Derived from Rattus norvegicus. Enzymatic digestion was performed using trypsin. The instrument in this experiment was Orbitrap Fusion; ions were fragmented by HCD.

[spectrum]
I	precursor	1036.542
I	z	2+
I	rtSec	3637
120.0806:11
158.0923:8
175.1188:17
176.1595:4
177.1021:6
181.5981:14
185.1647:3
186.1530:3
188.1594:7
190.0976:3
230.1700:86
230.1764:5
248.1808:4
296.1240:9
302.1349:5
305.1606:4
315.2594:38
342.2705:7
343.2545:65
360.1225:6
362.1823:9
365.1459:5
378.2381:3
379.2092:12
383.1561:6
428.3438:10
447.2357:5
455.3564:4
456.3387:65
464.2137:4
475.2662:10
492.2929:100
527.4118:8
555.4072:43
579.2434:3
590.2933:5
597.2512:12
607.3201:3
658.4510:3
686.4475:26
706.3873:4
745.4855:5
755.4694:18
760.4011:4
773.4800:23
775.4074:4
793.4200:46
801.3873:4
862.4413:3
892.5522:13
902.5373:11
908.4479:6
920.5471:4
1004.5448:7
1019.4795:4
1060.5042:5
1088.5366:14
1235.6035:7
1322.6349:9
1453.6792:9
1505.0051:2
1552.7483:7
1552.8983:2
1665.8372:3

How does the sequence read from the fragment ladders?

At charge 2+, a precursor m/z of 1036.542 gives a neutral mass of 2071.069 Da.

y series, C-terminal residue first, counted from water plus a proton (19.018):
y1 175.1188: +156.1010 = R
y3 379.2092: +204.0904 = a gap that may be F + G (this step gives no order)
y4 492.2929: +113.0837 = L/I
y5 607.3201: +115.0272 = D
y6 706.3873: +99.0672 = V
y7 793.4200: +87.0327 = S
y8 908.4479: +115.0279 = D
Last y -> MH+ (whole peptide): 1163.63 = a gap that this step does not resolve

The b series goes from the N-terminus, and its starting value is a proton (1.007):
b1 343.2545: +342.2472 = L/I with the terminal +229.16
b2 456.3387: +113.0842 = L/I
b3 555.4072: +99.0685 = V
b4 686.4475: +131.0403 = M
b5 773.4800: +87.0325 = S
b6 920.5471: +147.0671 = F

Given the precursor mass, the b ion at 920.5471 and the y ion at 908.4479 break bonds that are 244.09 apart: a gap that may be D + E, or M(+15.99) + P (this step gives no order)

From these steps alone: [+229.1629]-LLVMSF(244.09 Da)DSVDL(204.0904 Da)R. Leu and Ile weigh the same, so both are written L.

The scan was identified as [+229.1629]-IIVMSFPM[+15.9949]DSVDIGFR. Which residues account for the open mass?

244.09 = PM[+15.9949] (calculated 244.088)
204.0904 = GF (calculated 204.090)
Calculated mass 2071.069 Da; observed 2071.069 Da.

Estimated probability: 0.99
Assignments: {"175.12": "y1", "379.21": "y3", "492.29": "y4", "607.32": "y5", "706.39": "y6", "793.42": "y7", "908.45": "y8", "343.25": "b1", "456.34": "b2", "555.41": "b3", "686.45": "b4", "773.48": "b5", "920.55": "b6", "158.09": "y1-NH3", "305.16": "y2-NH3", "362.18": "y3-NH3", "475.27": "y4-NH3", "590.29": "y5-NH3", "775.41": "y7-H2O", "1088.54": "y10-CH4SO", "1235.60": "y11-CH4SO", "1322.63": "y12-CH4SO", "1453.68": "y13-CH4SO", "1552.75": "y14-CH4SO", "1665.84": "y15-CH4SO", "755.47": "b5-H2O", "902.54": "b6-H2O", "315.26": "a1", "428.34": "a2", "527.41": "a3", "658.45": "a4", "745.49": "a5", "892.55": "a6", "1004.54": "parent-CH4SO²⁺", "302.13": "DSV internal", "360.12": "PM[+15.9949]D internal", "120.08": "imm(F)", "230.17": "tag ion"}